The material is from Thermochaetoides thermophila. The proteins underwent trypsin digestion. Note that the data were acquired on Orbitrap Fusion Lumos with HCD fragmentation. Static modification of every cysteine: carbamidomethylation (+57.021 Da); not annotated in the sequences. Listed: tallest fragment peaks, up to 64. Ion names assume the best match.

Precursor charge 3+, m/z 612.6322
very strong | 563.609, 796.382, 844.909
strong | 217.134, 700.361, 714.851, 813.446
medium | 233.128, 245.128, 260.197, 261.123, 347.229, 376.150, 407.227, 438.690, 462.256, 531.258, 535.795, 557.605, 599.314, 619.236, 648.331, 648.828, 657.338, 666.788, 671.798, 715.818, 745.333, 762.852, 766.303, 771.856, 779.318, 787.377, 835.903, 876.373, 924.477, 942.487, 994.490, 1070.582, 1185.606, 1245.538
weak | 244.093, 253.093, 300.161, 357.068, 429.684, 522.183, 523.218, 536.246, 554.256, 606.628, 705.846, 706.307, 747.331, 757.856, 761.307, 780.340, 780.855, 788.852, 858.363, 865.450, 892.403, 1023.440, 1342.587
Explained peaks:
260.197  y2+
347.229  y3+
462.256  y4+
599.314  y5+
300.161  y5++
700.361  y6+
813.446  y7+
407.227  y7++
942.487  y8+
1070.582  y9+
535.795  y9++
1185.606  y10+
657.338  y11++
714.851  y12++
796.382  y13++
531.258  y13+++
844.909  y14++
563.609  y14+++
245.128  b2+
523.218  b4+
766.303  b6+
1023.440  b8+
745.333  b12++
788.852  b13++
924.477  y8-H2O+
648.331  y11-H2O++
648.828  y11-NH3++
705.846  y12-H2O++
787.377  y13-H2O++
835.903  y14-H2O++
780.340  b13-NH3++
217.134  a2+
606.628  precursor-H2O+++
233.128  int PY-CO
244.093  int DQ
253.093  int HD
261.123  int PY
376.150  int PYD
522.183  int YDQD
619.236  int PYDQD
747.331  int PYDQDK
Candidate: FPYDQDKEITHDSIK, very high, 99%
PTMs: none | Chemical formula: C82H122N20O28 | Precursor mass error: +0.6 ppm | Explained intensity: 84% | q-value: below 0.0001 | Measured neutral mass: 1834.875 Da | Residues whose order the peaks leave open: I14-K15